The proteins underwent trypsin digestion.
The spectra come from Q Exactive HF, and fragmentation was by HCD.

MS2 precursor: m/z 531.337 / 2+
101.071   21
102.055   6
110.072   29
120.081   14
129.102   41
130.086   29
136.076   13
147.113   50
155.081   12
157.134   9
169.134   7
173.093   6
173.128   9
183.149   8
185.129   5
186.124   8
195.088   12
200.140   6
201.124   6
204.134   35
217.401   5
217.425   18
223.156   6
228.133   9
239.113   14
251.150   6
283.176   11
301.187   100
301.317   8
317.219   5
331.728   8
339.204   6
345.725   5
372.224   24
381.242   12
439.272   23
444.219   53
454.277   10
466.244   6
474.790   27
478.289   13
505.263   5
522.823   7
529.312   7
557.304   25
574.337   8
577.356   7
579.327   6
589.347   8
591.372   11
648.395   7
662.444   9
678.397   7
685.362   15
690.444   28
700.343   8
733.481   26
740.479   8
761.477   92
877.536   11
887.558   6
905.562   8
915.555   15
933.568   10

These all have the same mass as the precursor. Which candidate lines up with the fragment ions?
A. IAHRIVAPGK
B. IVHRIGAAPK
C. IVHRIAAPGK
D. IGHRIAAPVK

A (IAHRIVAPGK).

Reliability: 0.90
Fragment annotation:
  147.113 y1
  204.134 y2
  301.187 y3
  372.224 y4
  740.479 y7
  877.536 y8
  439.272 y8^2
  474.790 y9^2
  185.129 b2
  478.289 b4
  591.372 b5
  690.444 b6
  345.725 b6^2
  761.477 b7
  381.242 b7^2
  915.555 b9
  129.102 y1-H2O
  130.086 y1-NH3
  186.124 y2-H2O
  283.176 y3-H2O
  157.134 a2
  662.444 a6
  733.481 a7
  887.558 a9
  522.823 precursor-NH3^2
  155.081 int(PG)
  110.072 imm. H